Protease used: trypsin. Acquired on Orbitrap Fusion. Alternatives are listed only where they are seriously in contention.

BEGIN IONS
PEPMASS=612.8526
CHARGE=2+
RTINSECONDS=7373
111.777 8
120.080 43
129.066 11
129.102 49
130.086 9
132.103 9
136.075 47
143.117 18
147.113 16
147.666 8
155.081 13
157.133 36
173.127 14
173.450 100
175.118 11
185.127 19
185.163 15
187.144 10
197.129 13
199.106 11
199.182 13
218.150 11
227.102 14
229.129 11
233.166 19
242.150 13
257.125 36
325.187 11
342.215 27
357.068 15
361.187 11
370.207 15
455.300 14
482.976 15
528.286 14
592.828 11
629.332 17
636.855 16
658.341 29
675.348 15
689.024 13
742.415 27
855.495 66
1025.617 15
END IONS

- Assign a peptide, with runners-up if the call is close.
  {"AGAGILLTYFAK": "secure"}

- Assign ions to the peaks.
  y(1)+: 147.113
y(2)+: 218.150
y(4)+: 528.286
y(5)+: 629.332
y(6)+: 742.415
y(7)+: 855.495
y(9)+: 1025.617
b(2)+: 129.066
b(4)+: 257.125
b(5)+: 370.207
y(1)-H2O+: 129.102
y(1)-NH3+: 130.086
a(4)+: 229.129
a(5)+: 342.215
internal-AGI: 242.150
Imm-F: 120.080
Imm-Y: 136.075

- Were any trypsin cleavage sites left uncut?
  No, none.

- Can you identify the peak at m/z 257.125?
  m/z 257.125: b(4)+, the first 4 residues (AGAG), charge 1+.